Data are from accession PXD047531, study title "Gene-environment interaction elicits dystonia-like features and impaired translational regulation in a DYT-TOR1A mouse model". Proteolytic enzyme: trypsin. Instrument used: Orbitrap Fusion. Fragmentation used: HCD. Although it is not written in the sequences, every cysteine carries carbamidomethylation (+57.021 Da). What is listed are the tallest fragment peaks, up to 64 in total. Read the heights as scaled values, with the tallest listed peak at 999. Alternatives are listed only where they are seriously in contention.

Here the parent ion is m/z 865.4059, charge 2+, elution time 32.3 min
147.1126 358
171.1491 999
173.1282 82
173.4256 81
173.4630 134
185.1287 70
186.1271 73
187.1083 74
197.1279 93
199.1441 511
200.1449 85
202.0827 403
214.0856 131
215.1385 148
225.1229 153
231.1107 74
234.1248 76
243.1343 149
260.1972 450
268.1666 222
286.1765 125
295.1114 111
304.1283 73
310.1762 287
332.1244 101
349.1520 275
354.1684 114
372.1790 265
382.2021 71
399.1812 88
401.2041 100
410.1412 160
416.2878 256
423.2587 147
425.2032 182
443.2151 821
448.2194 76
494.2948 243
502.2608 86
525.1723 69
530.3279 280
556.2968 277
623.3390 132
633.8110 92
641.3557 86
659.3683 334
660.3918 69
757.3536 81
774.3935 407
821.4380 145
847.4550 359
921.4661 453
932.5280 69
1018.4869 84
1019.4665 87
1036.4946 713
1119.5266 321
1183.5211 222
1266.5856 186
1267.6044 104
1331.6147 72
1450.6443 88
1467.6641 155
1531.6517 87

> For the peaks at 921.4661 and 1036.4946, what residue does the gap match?
gap=115.0285; residue=aspartate (D); residue mass=115.0269

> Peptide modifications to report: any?
Yes, it bears oxidation on M6.

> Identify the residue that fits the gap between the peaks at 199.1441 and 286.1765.
The distance between the peaks is 87.0324, which fits the residue mass of serine (S), 87.0320.

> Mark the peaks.
147.11 [y1], 171.15 [a2], 187.11 [int(VS)], 199.14 [b2], 200.14 [b2 isotope], 202.08 [int(SN)], 260.20 [y2], 268.17 [b3-18], 286.18 [b3], 295.11 [int(FM(ox))], 349.15 [int(SNF)], 382.20 [b4-18], 416.29 [y4], 448.22 [int(VSNF)], 530.33 [y5], 641.36 [y6-18], 659.37 [y6], 774.39 [y7], 921.47 [y8], 1018.49 [y9-18], 1019.47 [y9-17], 1036.49 [y9], 1119.53 [y10-64], 1183.52 [y10], 1467.66 [y13-64], 1531.65 [y13]

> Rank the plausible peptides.
VVSNFM(ox)DFDENGVLK
Match probability: 99%
Also possible: none found

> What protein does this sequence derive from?
Cytosolic 5'-nucleotidase 3A (Nt5c3a, Q9D020), residues 221 to 235.